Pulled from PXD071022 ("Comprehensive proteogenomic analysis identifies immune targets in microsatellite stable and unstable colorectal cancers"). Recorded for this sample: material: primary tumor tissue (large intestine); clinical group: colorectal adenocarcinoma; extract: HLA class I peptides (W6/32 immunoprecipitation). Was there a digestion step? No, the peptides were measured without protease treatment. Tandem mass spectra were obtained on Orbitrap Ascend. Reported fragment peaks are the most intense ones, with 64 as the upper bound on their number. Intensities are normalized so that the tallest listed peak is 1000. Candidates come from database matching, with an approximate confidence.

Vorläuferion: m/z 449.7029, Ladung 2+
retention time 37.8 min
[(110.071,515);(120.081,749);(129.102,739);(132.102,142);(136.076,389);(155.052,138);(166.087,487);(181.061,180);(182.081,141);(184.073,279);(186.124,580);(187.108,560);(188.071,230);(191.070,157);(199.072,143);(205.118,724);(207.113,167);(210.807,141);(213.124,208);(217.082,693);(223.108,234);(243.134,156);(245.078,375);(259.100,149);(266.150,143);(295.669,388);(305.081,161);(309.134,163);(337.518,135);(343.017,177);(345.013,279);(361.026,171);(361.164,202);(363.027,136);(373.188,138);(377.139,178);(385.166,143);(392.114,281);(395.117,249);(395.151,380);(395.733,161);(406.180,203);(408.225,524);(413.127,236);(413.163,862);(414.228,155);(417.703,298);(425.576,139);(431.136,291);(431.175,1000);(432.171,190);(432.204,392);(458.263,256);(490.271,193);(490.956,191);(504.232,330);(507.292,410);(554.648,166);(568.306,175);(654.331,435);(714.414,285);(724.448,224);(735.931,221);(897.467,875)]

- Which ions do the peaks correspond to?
  y1 (166.087), y2 (223.108), y4 (408.225), y5 (507.292), y6 (654.331), b2 (245.078), b3 (392.114), y5-NH3 (490.271), a2 (217.082), prec-CH4SO 2+ (417.703), imm. F (120.081)

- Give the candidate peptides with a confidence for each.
  DEM[Oxidation]VGKGF 99%

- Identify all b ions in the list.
  b2 and b3.

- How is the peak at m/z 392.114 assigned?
  The peak at m/z 392.114 belongs to b3, i.e. the first 3 residues (DEM), charge 1+.

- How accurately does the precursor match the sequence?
  +1.1 ppm, based on a calculated m/z of 449.7024.

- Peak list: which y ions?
  y1, y2, y4, y5 and y6.